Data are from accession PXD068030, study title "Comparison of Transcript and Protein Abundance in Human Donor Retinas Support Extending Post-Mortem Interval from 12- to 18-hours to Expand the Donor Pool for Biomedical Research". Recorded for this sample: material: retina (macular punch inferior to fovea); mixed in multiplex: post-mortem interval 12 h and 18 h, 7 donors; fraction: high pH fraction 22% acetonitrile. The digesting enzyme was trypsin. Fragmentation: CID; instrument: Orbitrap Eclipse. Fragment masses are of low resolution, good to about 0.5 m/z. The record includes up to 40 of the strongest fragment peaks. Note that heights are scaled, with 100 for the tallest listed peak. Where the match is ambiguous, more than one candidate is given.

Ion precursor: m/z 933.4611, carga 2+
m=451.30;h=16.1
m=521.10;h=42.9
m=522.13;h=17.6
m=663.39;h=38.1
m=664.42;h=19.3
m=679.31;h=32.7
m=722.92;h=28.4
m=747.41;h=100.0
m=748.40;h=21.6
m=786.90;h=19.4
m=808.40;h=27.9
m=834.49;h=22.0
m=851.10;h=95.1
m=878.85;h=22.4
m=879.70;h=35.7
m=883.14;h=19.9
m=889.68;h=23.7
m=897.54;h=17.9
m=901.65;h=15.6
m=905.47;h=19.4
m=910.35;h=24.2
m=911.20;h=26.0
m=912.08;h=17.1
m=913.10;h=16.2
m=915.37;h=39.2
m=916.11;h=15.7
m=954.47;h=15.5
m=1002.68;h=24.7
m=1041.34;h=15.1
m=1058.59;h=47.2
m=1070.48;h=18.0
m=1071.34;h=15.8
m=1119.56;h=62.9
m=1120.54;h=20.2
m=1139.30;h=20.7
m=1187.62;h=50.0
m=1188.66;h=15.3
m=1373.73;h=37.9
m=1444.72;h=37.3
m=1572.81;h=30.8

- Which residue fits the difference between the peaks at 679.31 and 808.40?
  Between the peaks lies a gap of 129.09, matching glutamate (E), for which the residue mass is 129.04.

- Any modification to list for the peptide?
  Yes. What should be reported: a TMTpro tag on the N-terminus.

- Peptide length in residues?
  Peptide length = 12 residues.

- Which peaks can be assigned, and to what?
  679.31 (y5) | 747.41 (b3) | 748.40 (b3 M+1) | 808.40 (y6) | 1058.59 (b6) | 1119.56 (y9) | 1120.54 (y9 M+1) | 1187.62 (b7) | 1188.66 (b7 M+1) | 1373.73 (b8) | 1444.72 (b9) | 1572.81 (b10)

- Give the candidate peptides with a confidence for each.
    [+304.2071]-QWQPDVEWAQQF [secure]

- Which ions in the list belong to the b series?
  b3, b6, b7, b8, b9 and b10.

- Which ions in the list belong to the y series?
  y5, y6 and y9.

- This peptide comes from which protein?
  NADH dehydrogenase [ubiquinone] iron-sulfur protein 2, mitochondrial (NDUFS2, O75306), residues 36 to 47.